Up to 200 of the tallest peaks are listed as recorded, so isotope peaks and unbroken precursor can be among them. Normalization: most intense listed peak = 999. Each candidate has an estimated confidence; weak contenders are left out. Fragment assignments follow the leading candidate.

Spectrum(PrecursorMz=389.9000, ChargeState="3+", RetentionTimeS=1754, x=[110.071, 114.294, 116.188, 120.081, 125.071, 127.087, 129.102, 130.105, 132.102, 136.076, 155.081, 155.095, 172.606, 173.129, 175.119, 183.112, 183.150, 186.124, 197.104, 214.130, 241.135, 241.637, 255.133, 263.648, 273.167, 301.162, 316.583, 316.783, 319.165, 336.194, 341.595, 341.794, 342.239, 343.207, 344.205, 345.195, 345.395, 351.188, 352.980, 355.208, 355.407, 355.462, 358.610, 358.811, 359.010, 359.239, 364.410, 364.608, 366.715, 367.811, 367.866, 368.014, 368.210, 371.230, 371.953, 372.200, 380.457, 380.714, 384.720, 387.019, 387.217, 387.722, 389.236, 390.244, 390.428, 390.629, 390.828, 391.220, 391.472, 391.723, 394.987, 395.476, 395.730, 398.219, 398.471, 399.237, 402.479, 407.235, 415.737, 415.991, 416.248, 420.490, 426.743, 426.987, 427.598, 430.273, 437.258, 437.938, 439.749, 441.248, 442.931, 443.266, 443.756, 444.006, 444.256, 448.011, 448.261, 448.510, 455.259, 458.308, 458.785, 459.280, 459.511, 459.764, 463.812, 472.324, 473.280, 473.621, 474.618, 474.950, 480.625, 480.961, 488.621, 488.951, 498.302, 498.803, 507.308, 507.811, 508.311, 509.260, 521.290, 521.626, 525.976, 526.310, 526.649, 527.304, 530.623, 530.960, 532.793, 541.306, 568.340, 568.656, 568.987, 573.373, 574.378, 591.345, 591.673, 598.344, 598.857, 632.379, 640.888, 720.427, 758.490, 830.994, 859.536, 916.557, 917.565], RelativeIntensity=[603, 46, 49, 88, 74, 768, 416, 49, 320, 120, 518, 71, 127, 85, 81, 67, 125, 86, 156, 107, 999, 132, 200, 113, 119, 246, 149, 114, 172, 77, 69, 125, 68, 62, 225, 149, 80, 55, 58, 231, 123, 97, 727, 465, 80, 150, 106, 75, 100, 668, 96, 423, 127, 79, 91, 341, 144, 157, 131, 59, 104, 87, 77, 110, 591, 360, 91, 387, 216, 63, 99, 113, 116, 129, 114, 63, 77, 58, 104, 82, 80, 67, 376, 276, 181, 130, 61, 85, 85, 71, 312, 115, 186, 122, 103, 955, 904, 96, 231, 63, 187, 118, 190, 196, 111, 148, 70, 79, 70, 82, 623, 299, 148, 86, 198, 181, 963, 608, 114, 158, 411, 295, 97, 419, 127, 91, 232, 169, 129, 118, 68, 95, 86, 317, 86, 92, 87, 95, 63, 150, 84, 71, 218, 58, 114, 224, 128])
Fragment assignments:
127.087: a(2)
155.081: b(2)
175.119: y(1)
359.239: y(3)
371.230: y(7)-NH3^2+
430.273: y(8)^2+
458.785: y(9)^2+
472.324: y(4)
498.302: y(10)-H2O^2+
498.803: y(10)-H2O^2+ isotope
507.308: y(10)^2+
507.811: y(10)^2+ isotope
508.311: y(10)^2+ 2nd isotope
573.373: y(5)
574.378: y(5) isotope
758.490: y(7)
859.536: y(8)
916.557: y(9)
917.565: y(9) isotope
Candidate: GPPGTGKTLLAR [0.50] or GPPGTGKTLIAR [0.50]
Leucine and isoleucine cannot be told apart here.

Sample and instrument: Organisms in this study: Escherichia coli and Homo sapiens. Measurement was carried out with no protease digestion. Measured on Orbitrap Exploris 480 (HCD).